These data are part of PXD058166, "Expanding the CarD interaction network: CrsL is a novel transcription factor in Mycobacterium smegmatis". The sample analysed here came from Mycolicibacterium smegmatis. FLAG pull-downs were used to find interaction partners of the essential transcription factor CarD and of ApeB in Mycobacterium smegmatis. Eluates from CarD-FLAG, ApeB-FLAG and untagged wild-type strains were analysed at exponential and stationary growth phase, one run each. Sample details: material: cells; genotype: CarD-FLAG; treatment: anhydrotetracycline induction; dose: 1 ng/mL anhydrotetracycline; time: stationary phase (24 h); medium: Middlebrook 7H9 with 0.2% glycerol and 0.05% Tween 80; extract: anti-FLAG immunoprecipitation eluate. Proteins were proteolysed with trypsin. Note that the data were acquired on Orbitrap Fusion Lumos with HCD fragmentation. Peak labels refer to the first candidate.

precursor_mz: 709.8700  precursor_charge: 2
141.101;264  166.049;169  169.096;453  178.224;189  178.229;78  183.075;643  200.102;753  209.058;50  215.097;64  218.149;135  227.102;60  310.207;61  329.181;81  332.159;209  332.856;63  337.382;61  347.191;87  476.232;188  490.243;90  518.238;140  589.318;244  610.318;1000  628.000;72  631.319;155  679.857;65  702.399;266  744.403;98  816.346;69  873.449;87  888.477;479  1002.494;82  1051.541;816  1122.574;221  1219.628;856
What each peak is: 218.149 = y2 +AK, 347.191 = y3 +E, 476.232 = y4 +E, 589.318 = y5 +L, 702.399 = y6 +L, 888.477 = y7 +W, 1051.541 = y8 +Y, 1122.574 = y9 +A, 1219.628 = y10 +P, 610.318 = y10 2+, 200.102 = b2 +AQ, 329.181 = y3-H2O, 183.075 = b2-NH3, 141.101 = internal-PA-CO, 169.096 = internal-PA, 332.159 = internal-PAY, 518.238 = internal-PAYW, 631.319 = internal-PAYWL, 744.403 = internal-PAYWLL
Top candidate: AQPAYWLLEEAK 99%
Mods: none | Calculated mass: 1417.7242 Da | Error: +0.9 ppm | Explained intensity: 85% | Cleavages seen: 9 of 11 | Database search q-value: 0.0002 | Measured neutral mass: 1417.725 Da | Residues whose order the peaks leave open: A1-Q2, A11-K12